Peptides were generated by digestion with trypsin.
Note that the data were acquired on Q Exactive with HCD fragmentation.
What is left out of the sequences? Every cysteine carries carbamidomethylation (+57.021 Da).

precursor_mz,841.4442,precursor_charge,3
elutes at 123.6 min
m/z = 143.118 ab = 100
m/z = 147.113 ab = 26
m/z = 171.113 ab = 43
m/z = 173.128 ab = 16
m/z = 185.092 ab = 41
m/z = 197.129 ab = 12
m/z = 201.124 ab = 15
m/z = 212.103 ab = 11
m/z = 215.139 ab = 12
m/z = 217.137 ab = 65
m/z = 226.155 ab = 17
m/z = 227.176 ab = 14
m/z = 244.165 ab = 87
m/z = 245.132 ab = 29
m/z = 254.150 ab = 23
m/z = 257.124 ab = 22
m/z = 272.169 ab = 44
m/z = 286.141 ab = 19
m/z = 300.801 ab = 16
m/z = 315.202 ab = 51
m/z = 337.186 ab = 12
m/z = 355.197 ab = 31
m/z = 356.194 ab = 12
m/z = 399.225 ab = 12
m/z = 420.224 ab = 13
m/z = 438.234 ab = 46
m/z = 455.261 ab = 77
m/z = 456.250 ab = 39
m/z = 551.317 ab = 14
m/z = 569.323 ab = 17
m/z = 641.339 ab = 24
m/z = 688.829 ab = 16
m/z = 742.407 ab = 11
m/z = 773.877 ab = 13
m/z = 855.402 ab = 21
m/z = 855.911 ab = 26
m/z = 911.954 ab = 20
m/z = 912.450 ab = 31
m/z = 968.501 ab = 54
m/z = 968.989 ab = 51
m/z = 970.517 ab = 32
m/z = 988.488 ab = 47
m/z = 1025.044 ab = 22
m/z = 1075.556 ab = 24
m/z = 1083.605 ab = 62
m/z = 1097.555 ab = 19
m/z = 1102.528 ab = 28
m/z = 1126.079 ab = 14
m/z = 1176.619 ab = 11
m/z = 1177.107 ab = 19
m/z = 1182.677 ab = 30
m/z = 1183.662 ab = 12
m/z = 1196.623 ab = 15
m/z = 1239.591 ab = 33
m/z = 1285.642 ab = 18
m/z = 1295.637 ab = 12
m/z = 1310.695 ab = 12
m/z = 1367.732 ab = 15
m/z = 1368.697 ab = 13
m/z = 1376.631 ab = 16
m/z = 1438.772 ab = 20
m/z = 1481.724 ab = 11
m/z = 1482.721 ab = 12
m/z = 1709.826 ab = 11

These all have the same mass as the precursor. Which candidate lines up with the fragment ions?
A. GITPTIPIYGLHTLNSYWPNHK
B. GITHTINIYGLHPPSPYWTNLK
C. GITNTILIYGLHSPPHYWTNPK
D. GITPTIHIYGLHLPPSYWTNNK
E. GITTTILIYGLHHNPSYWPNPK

GITTTILIYGLHHNPSYWPNPK, labeled E. How many b and y ions match? 4 for A, 5 for B, 5 for C, 4 for D and 19 for E.

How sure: 0.99
Ions assigned:
a2	143.118
y2	244.165
y4	455.261
y16 2+	968.501
y8	988.488
y4-NH3	438.234
b2	171.113
internal-PS	185.092
b5-H2O	456.250
y10	1239.591
b4-H2O	355.197
y15 2+ 13C	912.450
y9	1102.528
y1	147.113
y14 2+ 13C	855.911
y5	641.339
y18 2+	1075.556
b3-H2O	254.150
y17 2+	1025.044
y14 2+	855.402
y15 2+	911.954
y2-H2O	226.155
b6-H2O	569.323
y11	1376.631
y11 2+	688.829
y19 2+	1126.079
internal-IL	227.176
y13 2+	773.877
internal-IT	215.139
internal-IT-H2O	197.129
internal-NP	212.103
y14	1709.826
y20 2+	1176.619
Apparently also in the isolation window: MIAGQVLDINLAAEPK [z=2] - b2 245.132, y7 742.407, y9 970.517, y10 1083.605, y11 1182.677